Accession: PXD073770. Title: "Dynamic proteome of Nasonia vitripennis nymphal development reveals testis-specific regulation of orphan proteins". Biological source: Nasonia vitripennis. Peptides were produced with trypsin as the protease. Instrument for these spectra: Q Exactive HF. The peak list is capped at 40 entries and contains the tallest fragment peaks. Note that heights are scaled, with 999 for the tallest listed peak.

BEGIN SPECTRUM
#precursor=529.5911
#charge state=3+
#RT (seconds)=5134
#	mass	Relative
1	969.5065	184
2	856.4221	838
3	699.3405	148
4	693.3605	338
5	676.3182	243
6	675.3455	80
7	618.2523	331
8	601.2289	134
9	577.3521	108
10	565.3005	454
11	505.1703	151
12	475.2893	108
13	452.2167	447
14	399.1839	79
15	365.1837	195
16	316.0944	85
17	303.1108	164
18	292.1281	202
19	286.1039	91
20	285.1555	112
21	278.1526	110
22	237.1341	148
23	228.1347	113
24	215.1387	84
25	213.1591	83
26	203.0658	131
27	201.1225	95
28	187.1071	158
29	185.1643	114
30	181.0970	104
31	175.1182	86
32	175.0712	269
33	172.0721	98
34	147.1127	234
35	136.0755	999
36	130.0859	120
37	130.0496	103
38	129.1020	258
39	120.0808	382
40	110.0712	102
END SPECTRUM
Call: DSMGNILYQLSSMK
Probability correct: 0.99
PTMs: none
Molecular formula: C67H111N17O23S2
Precursor error: +2.2 ppm
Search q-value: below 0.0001
From protein: H(+)-transporting two-sector ATPase (100121100, A0A7M7GEF0)
Residues: 568-581
Precursor neutral mass: 1585.751 Da
Order taken from the database: D1-S2, M3-N5
Ion assignments:
| m/z | ion |
|---|---|
| 129.1020 | y1-H2O |
| 130.0859 | y1-NH3 |
| 136.0755 | immonium Y |
| 147.1127 | y1 |
| 172.0721 | internal GN |
| 175.0712 | a2 |
| 201.1225 | internal LS |
| 203.0658 | b2 |
| 228.1347 | internal NI |
| 278.1526 | y2 |
| 285.1555 | internal GNI |
| 292.1281 | internal YQ |
| 303.1108 | internal MGN |
| 316.0944 | b3-H2O |
| 365.1837 | y3 |
| 452.2167 | y4 |
| 505.1703 | b5 |
| 565.3005 | y5 |
| 601.2289 | b6-NH3 |
| 618.2523 | b6 |
| 675.3455 | y6-H2O |
| 693.3605 | y6 |
| 856.4221 | y7 |
| 969.5065 | y8 |